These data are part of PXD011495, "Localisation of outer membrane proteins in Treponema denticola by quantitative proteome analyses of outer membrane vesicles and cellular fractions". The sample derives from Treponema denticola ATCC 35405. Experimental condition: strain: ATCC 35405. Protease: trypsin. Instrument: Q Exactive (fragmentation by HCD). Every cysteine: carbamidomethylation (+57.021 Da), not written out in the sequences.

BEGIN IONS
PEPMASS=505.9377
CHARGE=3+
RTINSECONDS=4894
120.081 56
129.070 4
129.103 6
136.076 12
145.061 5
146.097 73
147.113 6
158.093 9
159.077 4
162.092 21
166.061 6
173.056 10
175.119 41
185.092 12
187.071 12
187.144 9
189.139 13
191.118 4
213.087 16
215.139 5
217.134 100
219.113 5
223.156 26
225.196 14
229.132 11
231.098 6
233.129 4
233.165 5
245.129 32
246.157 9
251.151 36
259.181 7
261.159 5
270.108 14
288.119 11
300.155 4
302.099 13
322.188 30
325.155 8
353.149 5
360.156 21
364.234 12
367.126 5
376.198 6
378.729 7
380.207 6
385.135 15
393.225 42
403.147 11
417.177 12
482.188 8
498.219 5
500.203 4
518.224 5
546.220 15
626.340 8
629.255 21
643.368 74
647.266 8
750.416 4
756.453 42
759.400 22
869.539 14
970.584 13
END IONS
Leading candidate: [Delta:H(2)C(2)]-FADGETLLHIFAR
How sure: 90%
Mods: an acetaldehyde adduct on the N-terminus; Monoisotopic mass: 1514.7882 Da; Error: +2.0 ppm; Share of listed intensity explained: 82%; Bond coverage: 10 of 12; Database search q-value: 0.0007; Species: Treponema denticola; Precursor neutral mass: 1514.791 Da; Residues the ladder does not order: F1-A2, H9-I10
Peaks accounted for: immonium F (120.081), internal-DG-CO (145.061), a1 (146.097), y1-NH3 (158.093), internal-AD-CO (159.077), internal-DG (173.056), y1 (175.119), internal-AD (187.071), internal-TL-CO (187.144), internal-FA-CO (191.118), internal-ET-H2O (213.087), internal-TL (215.139), a2 (217.134), internal-FA (219.113), internal-LH-CO (223.156), y2-NH3 (229.132), internal-ET (231.098), internal-IF-CO (233.165), b2 (245.129), y2 (246.157), internal-LH (251.151), internal-IF (261.159), internal-GET-H2O (270.108), internal-GET (288.119), internal-DGE (302.099), y5^2 (322.188), b3 (360.156), internal-LLH (364.234), y3-NH3 (376.198), y6^2 (378.729), y3 (393.225), internal-DGET (403.147), b4 (417.177), a5 (518.224), b5 (546.220), y5-NH3 (626.340), b6-H2O (629.255), y5 (643.368), b6 (647.266), y6 (756.453), y7 (869.539), y8 (970.584)